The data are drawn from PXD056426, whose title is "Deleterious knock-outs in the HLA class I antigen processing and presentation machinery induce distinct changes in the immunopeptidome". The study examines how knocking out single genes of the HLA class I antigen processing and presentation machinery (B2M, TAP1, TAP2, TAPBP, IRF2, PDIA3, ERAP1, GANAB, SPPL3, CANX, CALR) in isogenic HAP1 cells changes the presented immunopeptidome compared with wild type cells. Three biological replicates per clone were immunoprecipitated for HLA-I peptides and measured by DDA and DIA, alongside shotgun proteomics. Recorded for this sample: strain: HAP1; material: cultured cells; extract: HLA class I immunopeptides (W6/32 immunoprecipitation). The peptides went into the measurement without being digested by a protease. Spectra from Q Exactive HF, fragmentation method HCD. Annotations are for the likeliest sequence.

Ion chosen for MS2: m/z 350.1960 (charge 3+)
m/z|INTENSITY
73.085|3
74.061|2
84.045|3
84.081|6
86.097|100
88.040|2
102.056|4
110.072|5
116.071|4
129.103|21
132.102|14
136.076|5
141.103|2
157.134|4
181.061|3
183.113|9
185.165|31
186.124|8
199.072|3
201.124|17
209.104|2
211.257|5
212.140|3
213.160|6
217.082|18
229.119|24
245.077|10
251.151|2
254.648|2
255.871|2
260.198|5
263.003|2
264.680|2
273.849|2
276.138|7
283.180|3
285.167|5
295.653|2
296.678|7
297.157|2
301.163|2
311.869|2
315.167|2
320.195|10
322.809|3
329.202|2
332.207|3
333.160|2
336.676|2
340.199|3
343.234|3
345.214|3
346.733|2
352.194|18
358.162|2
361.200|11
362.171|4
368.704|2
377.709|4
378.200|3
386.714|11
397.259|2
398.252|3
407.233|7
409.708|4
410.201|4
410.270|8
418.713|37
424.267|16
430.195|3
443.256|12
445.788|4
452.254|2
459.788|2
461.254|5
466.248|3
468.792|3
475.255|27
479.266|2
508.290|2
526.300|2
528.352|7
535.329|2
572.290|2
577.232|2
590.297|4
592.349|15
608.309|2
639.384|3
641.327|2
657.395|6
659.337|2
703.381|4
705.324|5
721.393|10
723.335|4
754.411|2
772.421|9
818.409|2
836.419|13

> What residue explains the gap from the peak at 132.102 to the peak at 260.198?
Gap: 128.096 | Match: lysine (K) | Residue mass: 128.095

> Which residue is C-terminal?
Leucine or isoleucine (L/I)

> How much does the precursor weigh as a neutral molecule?
From (m/z − 1.00728) × 3 we get 1047.566 Da.

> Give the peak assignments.
- immonium E-H2O, 84.045
- immonium K-NH3, 84.081
- immonium L/I, 86.097
- immonium D, 88.040
- immonium E, 102.056
- y1, 132.102
- a2, 185.165
- internal-GK, 186.124
- internal-LD-CO, 201.124
- b2, 213.160
- internal-DE-CO, 217.082
- internal-LD, 229.119
- internal-DE, 245.077
- y2, 260.198
- y5-CH4SO(2+), 264.680
- internal-KM(ox), 276.138
- y5(2+), 296.678
- internal-EGK-H2O, 297.157
- internal-EGK, 315.167
- y6-CH4SO(2+), 329.202
- internal-GKM(ox), 333.160
- y3-CH4SO, 343.234
- y6-H2O(2+), 352.194
- internal-LDE, 358.162
- y6(2+), 361.200
- y7-CH4SO(2+), 386.714
- y3, 407.233
- y7-H2O(2+), 409.708
- y7-NH3(2+), 410.201
- y7(2+), 418.713
- internal-DEGK, 430.195
- y8-CH4SO(2+), 443.256
- internal-GKM(ox)K, 461.254
- y8-H2O(2+), 466.248
- y8(2+), 475.255
- y5-CH4SO, 528.352
- y4, 535.329
- y5, 592.349
- y6-CH4SO, 657.395
- y6-H2O, 703.381
- y6, 721.393
- y7-CH4SO, 772.421
- y7-H2O, 818.409
- y7, 836.419

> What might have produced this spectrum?
VLDEGKM(ox)KL [99%]